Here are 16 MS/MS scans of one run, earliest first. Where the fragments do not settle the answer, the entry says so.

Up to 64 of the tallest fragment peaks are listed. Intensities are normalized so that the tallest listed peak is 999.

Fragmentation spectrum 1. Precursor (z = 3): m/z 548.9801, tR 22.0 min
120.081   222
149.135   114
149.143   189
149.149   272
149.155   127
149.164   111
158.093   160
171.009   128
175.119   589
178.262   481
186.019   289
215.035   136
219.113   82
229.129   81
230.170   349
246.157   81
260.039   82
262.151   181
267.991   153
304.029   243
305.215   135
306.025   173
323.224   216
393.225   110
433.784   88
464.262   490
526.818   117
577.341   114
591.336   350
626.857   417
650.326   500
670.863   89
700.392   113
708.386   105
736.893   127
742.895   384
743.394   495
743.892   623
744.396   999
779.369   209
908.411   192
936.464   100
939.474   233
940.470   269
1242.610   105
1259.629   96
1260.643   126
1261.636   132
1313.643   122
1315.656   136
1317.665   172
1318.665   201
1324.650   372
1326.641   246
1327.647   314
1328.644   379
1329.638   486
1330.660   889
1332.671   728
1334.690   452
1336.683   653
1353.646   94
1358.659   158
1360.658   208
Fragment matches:
120.081,immonium F
158.093,y1-NH3+
175.119,y1+
229.129,y2-NH3+
246.157,y2+
305.215,whole tag
393.225,y3+
433.784,b2++
464.262,y4+
526.818,b4++
591.336,b5++
626.857,b6++
650.326,y6+
700.392,b7++
779.369,y7+
908.411,y8+
Leading candidate: [TMTpro]-K[TMTpro]EEGEAFAR - firm
Modifications: a TMTpro tag on the N-terminus and a TMTpro tag on K1
Calculated monoisotopic mass: 1643.9128 Da
Matched intensity: 23%
Source protein: Ras-related protein Rab-2A (Rab2a, P53994)

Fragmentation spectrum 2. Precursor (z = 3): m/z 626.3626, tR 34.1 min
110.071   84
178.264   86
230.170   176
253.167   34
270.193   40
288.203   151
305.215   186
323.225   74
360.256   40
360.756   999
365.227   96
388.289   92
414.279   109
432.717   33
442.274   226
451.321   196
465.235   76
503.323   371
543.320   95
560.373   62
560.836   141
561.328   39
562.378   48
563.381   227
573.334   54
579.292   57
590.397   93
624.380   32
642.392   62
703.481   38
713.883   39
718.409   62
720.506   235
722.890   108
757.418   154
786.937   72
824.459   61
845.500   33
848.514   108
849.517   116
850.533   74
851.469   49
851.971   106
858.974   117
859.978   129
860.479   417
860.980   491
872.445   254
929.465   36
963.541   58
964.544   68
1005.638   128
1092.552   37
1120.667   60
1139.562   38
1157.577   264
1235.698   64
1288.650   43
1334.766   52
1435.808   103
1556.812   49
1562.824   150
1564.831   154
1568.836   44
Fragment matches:
110.071,immonium H
270.193,internal IR
305.215,whole tag
360.756,y3++
414.279,a1+
442.274,b1+
451.321,y1+
465.235,b6++
503.323,y6++
543.320,b2+
560.836,y7++
579.292,b8++
590.397,y2-NH3+
624.380,b3-H2O+
642.392,b3+
703.481,y3-NH3+
713.883,b10++
718.409,y10++
720.506,y3+
757.418,b4+
872.445,b5+
929.465,b6+
1005.638,y6+
1120.667,y7+
1139.562,b8-H2O+
1157.577,b8+
1235.698,y8+
1334.766,y9+
1435.808,y10+
Leading candidate: [TMTpro]-HTVDDGLDIRK[TMTpro] - firm
Modifications: a TMTpro tag on the N-terminus and a TMTpro tag on K11
Calculated monoisotopic mass: 1876.0664 Da
Matched intensity: 54%
Source protein: Cullin-associated NEDD8-dissociated protein 1 (Cand1, Q6ZQ38)

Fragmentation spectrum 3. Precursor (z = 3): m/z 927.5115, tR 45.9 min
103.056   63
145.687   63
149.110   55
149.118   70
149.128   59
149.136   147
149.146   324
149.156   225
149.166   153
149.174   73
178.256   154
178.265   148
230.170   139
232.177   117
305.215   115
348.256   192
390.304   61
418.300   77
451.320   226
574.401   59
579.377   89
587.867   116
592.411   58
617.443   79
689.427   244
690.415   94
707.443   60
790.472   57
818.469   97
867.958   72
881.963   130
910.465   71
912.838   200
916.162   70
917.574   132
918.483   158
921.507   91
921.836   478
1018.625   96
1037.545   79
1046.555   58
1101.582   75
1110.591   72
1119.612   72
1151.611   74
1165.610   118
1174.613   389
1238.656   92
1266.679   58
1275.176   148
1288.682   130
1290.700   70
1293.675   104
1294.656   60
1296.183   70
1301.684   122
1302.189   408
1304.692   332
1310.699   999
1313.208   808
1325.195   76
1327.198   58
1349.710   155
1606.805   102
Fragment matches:
305.215,whole tag
390.304,a1+
418.300,b1+
451.320,y1+
574.401,b2+
579.377,y2+
587.867,y7++
689.427,b3+
690.415,y3-NH3+
707.443,y3+
790.472,a4+
818.469,b4+
881.963,b12++
917.574,y5+
921.507,precursor-H2O+++
921.836,precursor-NH3+++
1018.625,y6+
1037.545,b15++
1046.555,y15++
1101.582,b16++
1119.612,b7+
1165.610,b17++
1349.710,b9+
1606.805,b11+
Leading candidate: [TMTpro]-IRDEMVATEQERTPLQQK[TMTpro] - firm
Modifications: a TMTpro tag on the N-terminus and a TMTpro tag on K18
Calculated monoisotopic mass: 2779.5148 Da
Matched intensity: 30%
Source protein: Sarcoplasmic/endoplasmic reticulum calcium ATPase 2 (Atp2a2, O55143)

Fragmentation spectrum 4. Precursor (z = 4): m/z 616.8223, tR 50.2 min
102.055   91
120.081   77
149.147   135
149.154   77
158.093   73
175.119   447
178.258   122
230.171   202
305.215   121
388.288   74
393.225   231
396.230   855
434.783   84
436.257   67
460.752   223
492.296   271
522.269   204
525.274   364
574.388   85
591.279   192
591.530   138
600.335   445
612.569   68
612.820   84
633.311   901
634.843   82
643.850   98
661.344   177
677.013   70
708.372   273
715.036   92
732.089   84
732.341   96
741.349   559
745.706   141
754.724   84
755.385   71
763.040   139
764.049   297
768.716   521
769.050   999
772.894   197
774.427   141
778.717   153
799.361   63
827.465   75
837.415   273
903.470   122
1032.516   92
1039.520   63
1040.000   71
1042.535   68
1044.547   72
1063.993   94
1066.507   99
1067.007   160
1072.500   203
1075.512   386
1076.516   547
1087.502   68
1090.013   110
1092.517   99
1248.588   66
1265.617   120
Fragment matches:
102.055,immonium E
120.081,immonium F
158.093,y1-NH3+
175.119,y1+
305.215,whole tag
393.225,y3+
396.230,y6++
434.783,b2++
436.257,b1+
460.752,y7++
492.296,b3++
522.269,y4+
525.274,y8++
600.335,b5++
612.569,precursor-NH3++++
612.820,precursor-NH3++++ 13C
633.311,y10++
634.843,b6-H2O++
643.850,b6++
661.344,y5-NH3+
677.013,y14+++
708.372,b7++
715.036,b13+++
732.341,y12-H2O++
741.349,y12++
772.894,b8++
774.427,y6-NH3+
837.415,b9++
903.470,y7-NH3+
1032.516,y8-NH3+
1248.588,y10-NH3+
1265.617,y10+
Leading candidate: [TMTpro]-MK[TMTpro]DTDSEEEIREAFR - firm
Modifications: a TMTpro tag on the N-terminus and a TMTpro tag on K2
Calculated monoisotopic mass: 2463.2561 Da
Matched intensity: 55%

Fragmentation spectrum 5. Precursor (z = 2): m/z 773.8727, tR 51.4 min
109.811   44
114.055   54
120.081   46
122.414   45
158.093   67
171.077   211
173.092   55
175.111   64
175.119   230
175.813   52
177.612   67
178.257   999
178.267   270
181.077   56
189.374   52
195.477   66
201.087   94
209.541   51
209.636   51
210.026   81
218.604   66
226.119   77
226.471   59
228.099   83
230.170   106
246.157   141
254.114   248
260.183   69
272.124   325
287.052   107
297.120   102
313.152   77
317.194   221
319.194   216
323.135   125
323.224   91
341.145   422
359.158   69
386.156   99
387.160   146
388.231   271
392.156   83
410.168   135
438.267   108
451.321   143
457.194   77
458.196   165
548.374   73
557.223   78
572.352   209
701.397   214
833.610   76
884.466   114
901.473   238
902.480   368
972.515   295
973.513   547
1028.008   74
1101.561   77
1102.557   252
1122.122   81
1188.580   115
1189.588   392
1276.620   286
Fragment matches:
114.055,b1+
158.093,y1-NH3+
171.077,b2+
175.119,y1+
246.157,y2+
254.114,b3-H2O+
272.124,b3+
317.194,y3+
341.145,b4-H2O+
359.158,b4+
388.231,y4+
557.223,b6-H2O+
572.352,y6+
701.397,y7+
901.473,y9+
972.515,y10+
1101.561,y11+
1188.580,y12+
Leading candidate: [Acetyl]-AGTSSEAEAEALAAAR - firm
Modifications: acetylation on the N-terminus
Calculated monoisotopic mass: 1545.7271 Da
Matched intensity: 35%

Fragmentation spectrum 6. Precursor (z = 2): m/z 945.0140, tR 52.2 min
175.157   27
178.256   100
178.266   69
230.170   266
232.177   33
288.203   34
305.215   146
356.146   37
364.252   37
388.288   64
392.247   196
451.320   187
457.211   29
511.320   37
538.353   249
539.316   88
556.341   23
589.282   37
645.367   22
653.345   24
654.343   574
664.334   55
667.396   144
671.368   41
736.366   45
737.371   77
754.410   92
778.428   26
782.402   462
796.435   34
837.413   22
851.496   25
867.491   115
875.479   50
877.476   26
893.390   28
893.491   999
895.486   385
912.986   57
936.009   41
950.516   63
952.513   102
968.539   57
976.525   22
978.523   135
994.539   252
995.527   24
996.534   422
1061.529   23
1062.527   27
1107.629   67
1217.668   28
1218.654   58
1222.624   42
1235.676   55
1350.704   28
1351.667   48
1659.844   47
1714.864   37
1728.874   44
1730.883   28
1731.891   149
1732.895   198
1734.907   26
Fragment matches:
305.215,whole tag
356.146,internal PEE
364.252,a1+
392.247,b1+
451.320,y1+
511.320,a2+
538.353,y2+
539.316,b2+
654.343,b3+
667.396,y3+
754.410,a4+
778.428,y4-H2O+
782.402,b4+
796.435,y4+
867.491,a5+
875.479,y5-H2O+
877.476,b5-H2O+
893.491,y5+
895.486,b5+
936.009,precursor-H2O++
968.539,a6+
976.525,y6-H2O+
978.523,b6-H2O+
994.539,y6+
996.534,b6+
1107.629,y7+
1217.668,y8-H2O+
1218.654,y8-NH3+
1222.624,b8+
1235.676,y8+
1350.704,y9+
1351.667,b9+
Leading candidate: [TMTpro]-SFDQLTPEESK[TMTpro] - firm
Modifications: a TMTpro tag on the N-terminus and a TMTpro tag on K11
Calculated monoisotopic mass: 1888.0075 Da
Matched intensity: 74%
Source protein: Calumenin (Calu, O35887)

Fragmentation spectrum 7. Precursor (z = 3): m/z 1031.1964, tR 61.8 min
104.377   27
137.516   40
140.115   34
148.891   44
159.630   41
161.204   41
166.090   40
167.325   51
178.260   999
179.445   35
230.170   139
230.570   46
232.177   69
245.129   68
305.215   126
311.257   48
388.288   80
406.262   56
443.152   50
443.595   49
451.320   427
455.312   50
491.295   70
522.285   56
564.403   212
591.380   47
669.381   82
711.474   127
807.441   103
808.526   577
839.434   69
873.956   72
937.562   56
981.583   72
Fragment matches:
245.129,internal PF
305.215,whole tag
406.262,a1+
451.320,y1+
491.295,b3++
564.403,y2+
711.474,y3+
808.526,y4+
839.434,b9++
937.562,y5+
981.583,b3+
Leading candidate: [TMTpro]-EK[TMTpro]DTM[Oxidation]ATFEC[Carbamidomethyl]ETSEPFIK[TMTpro] - good
Modifications: a TMTpro tag on the N-terminus, a TMTpro tag on K2, oxidation on M5, carbamidomethylation on C10 and a TMTpro tag on K18
Calculated monoisotopic mass: 3090.5711 Da
Matched intensity: 45%
Source protein: Titin (Ttn, A2ASS6)

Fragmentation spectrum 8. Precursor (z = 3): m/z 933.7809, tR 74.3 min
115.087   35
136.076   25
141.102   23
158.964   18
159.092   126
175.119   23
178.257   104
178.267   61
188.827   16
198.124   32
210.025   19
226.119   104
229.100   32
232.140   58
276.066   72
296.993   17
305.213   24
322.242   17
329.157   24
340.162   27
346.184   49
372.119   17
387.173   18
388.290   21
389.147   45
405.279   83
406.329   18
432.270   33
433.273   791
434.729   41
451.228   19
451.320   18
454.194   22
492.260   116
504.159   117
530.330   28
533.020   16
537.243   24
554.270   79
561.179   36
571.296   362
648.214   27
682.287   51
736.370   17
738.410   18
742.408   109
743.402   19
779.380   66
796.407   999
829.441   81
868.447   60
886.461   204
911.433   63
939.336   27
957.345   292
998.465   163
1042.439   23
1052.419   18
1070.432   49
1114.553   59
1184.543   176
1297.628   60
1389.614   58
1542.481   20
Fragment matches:
159.092,immonium W
175.119,y1+
198.124,internal PQ-CO
226.119,internal PQ
229.100,internal PM
232.140,y2+
276.066,internal C[Carbamidomethyl]D
305.213,whole tag
329.157,y3-NH3+
340.162,internal PQN
346.184,y3+
389.147,internal C[Carbamidomethyl]DL
405.279,a1+
433.273,b1+
451.228,internal PQPQ
454.194,internal PPDSG
504.159,internal PMC[Carbamidomethyl]D
530.330,b2+
554.270,y5-NH3+
571.296,y5+
742.408,b4+
779.380,y7-NH3+
796.407,y7+
829.441,b5+
868.447,b6-H2O+
886.461,b6+
911.433,y8+
998.465,y9+
1114.553,b8+
1184.543,y10+
1297.628,y11+
1389.614,b10+
Leading candidate: [TMTpro]-QPPDSGPMC[Carbamidomethyl]DLLWSDPQPQNGR - firm
Modifications: a TMTpro tag on the N-terminus and carbamidomethylation on C9
Calculated monoisotopic mass: 2798.3077 Da
Matched intensity: 77%
Source protein: Serine/threonine-protein phosphatase 5 (Ppp5c, Q60676)

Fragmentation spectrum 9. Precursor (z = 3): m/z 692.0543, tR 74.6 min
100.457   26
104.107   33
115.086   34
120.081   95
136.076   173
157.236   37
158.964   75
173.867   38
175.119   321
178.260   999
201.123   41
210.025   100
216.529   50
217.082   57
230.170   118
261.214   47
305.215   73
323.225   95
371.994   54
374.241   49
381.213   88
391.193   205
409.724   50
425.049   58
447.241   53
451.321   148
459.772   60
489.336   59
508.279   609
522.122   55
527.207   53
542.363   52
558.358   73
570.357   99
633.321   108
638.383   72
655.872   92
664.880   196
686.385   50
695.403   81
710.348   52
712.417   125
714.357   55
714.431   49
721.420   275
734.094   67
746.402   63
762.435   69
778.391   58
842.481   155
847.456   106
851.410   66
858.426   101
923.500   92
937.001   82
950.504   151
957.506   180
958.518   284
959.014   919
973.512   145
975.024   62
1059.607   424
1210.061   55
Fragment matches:
175.119,y1+
305.215,whole tag
391.193,y3+
508.279,b7++
558.358,b3+
633.321,y5+
655.872,b10-H2O++
664.880,b10++
686.385,precursor-NH3+++
712.417,b11-H2O++
721.420,b11++
746.402,y6+
842.481,b13++
847.456,y7+
1059.607,y9+
Leading candidate: [TMTpro]-GPVREGDVLTLLESER - good
Modifications: a TMTpro tag on the N-terminus
Calculated monoisotopic mass: 2073.1391 Da
Matched intensity: 34%
Source protein: Small ribosomal subunit protein eS28 (Rps28, P62858)

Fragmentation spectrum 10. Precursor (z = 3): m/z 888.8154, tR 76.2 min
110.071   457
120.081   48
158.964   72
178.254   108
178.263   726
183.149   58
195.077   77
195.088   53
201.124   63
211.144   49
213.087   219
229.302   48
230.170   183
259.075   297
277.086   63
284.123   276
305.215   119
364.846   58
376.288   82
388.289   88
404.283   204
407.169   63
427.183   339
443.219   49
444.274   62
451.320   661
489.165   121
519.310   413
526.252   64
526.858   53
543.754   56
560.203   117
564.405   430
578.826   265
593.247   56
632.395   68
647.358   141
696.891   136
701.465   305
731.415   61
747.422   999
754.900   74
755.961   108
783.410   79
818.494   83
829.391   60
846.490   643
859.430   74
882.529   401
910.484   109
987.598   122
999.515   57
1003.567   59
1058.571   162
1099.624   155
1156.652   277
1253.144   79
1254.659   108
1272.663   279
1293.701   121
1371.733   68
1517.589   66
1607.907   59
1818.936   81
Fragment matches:
110.071,immonium H
195.088,internal HG
213.087,internal PD
305.215,whole tag
376.288,a1+
404.283,b1+
407.169,internal HGPD
427.183,internal DVPD
444.274,y4++
451.320,y1+
519.310,b2+
526.252,internal PDVDV
564.405,y2+
578.826,y7++
632.395,b3+
647.358,y8++
696.891,y9++
701.465,y3+
747.422,b4+
754.900,b11++
783.410,b12++
818.494,a5+
846.490,b5+
1058.571,b7+
1099.624,y6+
1156.652,y7+
1254.659,b9-H2O+
1272.663,b9+
1293.701,y8+
1371.733,b10+
1818.936,y13+
Leading candidate: [TMTpro]-VDIDVPDVDVHGPDWHLK[TMTpro] - firm
Modifications: a TMTpro tag on the N-terminus and a TMTpro tag on K18
Calculated monoisotopic mass: 2663.4204 Da
Matched intensity: 65%
Source protein: AHNAK nucleoprotein (Ahnak, E9Q616)

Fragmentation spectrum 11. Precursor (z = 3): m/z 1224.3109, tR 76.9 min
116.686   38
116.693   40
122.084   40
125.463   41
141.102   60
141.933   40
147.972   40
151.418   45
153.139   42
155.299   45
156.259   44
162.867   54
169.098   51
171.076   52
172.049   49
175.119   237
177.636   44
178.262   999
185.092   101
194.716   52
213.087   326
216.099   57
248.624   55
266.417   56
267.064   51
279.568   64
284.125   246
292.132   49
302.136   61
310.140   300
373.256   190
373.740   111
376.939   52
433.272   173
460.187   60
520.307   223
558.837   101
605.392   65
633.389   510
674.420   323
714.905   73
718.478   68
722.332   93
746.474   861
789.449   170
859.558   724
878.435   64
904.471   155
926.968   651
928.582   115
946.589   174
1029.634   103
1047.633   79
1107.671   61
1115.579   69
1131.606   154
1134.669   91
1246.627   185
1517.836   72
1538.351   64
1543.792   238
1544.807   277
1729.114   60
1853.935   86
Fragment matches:
141.102,internal AP-CO
169.098,internal AP
175.119,y1+
185.092,internal PD-CO
213.087,internal PD
216.099,internal SQ
284.125,internal APD
310.140,internal PPD
373.256,y3+
433.272,b1+
520.307,b2+
605.392,a3+
633.389,b3+
674.420,y6+
718.478,a4+
746.474,b4+
789.449,y7+
859.558,b5+
878.435,y16++
904.471,y8+
926.968,y17++
928.582,b6-H2O+
946.589,b6+
1029.634,b7-H2O+
1047.633,b7+
1131.606,y10+
1134.669,b8+
1246.627,y11+
1517.836,b12-H2O+
1543.792,y14+
1544.807,y14+ 13C
Leading candidate: [TMTpro]-QSLILSTSQTTAPDAPPDPTVDQVDDTSIVVR - firm
Modifications: a TMTpro tag on the N-terminus
Calculated monoisotopic mass: 3669.8910 Da
Matched intensity: 71%
Source protein: Fibronectin (Fn1, P11276)

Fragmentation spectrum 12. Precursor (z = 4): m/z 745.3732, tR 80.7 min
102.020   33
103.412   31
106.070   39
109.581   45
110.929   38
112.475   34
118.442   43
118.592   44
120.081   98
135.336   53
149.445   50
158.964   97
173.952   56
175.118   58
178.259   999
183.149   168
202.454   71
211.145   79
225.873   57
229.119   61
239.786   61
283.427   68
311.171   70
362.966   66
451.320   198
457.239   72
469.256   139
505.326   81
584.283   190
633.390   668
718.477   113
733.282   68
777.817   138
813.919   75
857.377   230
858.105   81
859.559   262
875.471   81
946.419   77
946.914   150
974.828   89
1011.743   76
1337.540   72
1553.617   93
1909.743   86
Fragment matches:
120.081,immonium F
175.118,y1+
469.256,y3+
505.326,b2+
584.283,y4+
633.390,b4+
857.377,y7+
859.559,b6+
946.419,y17++
946.914,y17++ 13C
1337.540,y12+
1553.617,y14+
Leading candidate: [TMTpro]-TVAGIIVEPIQSEGGDNHASDDFFR - good
Modifications: a TMTpro tag on the N-terminus
Calculated monoisotopic mass: 2977.4742 Da
Matched intensity: 39%
Source protein: 4-aminobutyrate aminotransferase, mitochondrial (Abat, P61922)

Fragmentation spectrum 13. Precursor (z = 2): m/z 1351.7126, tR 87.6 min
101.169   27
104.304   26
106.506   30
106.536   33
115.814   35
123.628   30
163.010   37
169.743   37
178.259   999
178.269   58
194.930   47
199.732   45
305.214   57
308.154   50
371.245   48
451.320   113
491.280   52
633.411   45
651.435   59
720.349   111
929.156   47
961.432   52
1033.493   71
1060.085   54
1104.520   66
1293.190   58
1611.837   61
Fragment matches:
305.214,whole tag
451.320,y1+
491.280,b2+
651.435,y3+
720.349,b4+
1033.493,b8+
1104.520,b9+
Leading candidate: [TMTpro]-ADNDAGNAAIDSLLNYETVK[TMTpro] - good
Modifications: a TMTpro tag on the N-terminus and a TMTpro tag on K20
Calculated monoisotopic mass: 2701.4056 Da
Matched intensity: 23%
Source protein: Iron-sulfur clusters transporter ABCB7, mitochondrial (Abcb7, Q61102)

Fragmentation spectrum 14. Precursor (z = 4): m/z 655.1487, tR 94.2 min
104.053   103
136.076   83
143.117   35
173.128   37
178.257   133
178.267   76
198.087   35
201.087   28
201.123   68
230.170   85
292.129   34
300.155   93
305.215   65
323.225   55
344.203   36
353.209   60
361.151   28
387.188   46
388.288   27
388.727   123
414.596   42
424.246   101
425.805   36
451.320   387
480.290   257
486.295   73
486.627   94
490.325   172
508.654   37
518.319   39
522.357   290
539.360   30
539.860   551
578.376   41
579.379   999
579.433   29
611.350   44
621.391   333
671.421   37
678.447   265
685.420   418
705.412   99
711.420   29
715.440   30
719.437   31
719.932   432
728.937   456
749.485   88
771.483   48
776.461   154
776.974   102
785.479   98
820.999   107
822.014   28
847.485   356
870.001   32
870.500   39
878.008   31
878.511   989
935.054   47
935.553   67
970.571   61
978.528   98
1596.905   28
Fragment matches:
136.076,immonium Y
173.128,internal SI-CO
201.123,internal SI
292.129,internal YQ
300.155,internal IAD
305.215,whole tag
387.188,internal SIAD
425.805,b2++
451.320,y1+
490.325,b3++
522.357,y2+
539.860,b4++
579.379,y3+
621.391,b5++
678.447,y4+
685.420,b6++
719.932,b7-H2O++
728.937,b7++
749.485,y5+
785.479,b8++
820.999,b9++
870.001,b10-NH3++
870.500,b10-NH3++ 13C
878.511,b10++
935.054,b11++
935.553,b11++ 13C
970.571,b12++
Leading candidate: [TMTpro]-K[TMTpro]LEVYQSIADLAVGAK[TMTpro] - firm
Modifications: a TMTpro tag on the N-terminus, a TMTpro tag on K1 and a TMTpro tag on K16
Calculated monoisotopic mass: 2616.5672 Da
Matched intensity: 70%
Source protein: Myosin-binding protein C, cardiac-type (Mybpc3, O70468)

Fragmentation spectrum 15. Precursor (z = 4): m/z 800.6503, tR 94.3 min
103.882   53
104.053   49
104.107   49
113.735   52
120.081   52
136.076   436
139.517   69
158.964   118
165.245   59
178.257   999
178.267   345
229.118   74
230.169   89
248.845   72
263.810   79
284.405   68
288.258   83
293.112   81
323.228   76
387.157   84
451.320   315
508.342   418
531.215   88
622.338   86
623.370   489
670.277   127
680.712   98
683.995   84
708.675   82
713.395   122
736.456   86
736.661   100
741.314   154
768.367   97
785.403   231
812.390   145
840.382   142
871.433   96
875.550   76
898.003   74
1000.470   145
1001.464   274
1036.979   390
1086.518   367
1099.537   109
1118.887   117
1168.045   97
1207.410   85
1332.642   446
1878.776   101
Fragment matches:
120.081,immonium F
136.076,immonium Y
229.118,internal VE
293.112,internal YE
451.320,y1+
508.342,y2+
623.370,y3+
670.277,internal PRDADD
713.395,b4+
736.456,y4+
1001.464,b15++
1036.979,b16++
1086.518,b17++
1168.045,b18++
1332.642,b9+
Leading candidate: [TMTpro]-GFGFVEFEDPRDADDAVYELDGK[TMTpro] - good
Modifications: a TMTpro tag on the N-terminus and a TMTpro tag on K23
Calculated monoisotopic mass: 3198.5643 Da
Matched intensity: 46%
Source protein: Serine/arginine-rich splicing factor 5 (Srsf5, O35326)

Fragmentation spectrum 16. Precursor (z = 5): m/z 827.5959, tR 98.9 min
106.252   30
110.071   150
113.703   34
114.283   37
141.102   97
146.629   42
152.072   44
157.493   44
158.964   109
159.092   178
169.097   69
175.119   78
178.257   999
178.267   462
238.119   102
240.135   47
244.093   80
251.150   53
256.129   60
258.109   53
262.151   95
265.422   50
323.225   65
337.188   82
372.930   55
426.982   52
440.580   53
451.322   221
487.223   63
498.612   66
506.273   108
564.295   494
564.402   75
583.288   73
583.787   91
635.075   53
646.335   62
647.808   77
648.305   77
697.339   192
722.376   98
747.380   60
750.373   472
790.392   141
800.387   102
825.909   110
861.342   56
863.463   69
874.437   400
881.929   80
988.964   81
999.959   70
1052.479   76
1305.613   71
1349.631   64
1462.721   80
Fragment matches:
110.071,immonium H
159.092,immonium W
175.119,y1+
238.119,internal PAS-H2O
240.135,internal APA
256.129,internal PAS
262.151,y2+
506.273,y4+
564.295,b3+
646.335,y6-CH4SO+
722.376,a4+
750.373,b4+
800.387,b12++
863.463,b5+
881.929,b13++
988.964,b15-H2O++
1052.479,y9-CH4SO+
1349.631,b10+
1462.721,b11+
Leading candidate: [TMTpro]-GSDWLGDQDAIHYMTEQAPASVVELENYGM[Oxidation]PFSR - tentative; else [TMTpro]-GSDWLGDQDAIHYM[Oxidation]TEQAPASVVELENYGMPFSR - speculative
These differ only in where the modification sits.
Source protein: Succinate dehydrogenase [ubiquinone] flavoprotein subunit, mitochondrial (Sdha, Q8K2B3)

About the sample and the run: Sample species: Mus musculus. Experimental condition: material: heart. Protease used: trypsin. Instrument used: Orbitrap Fusion Lumos. Fragmentation used: HCD.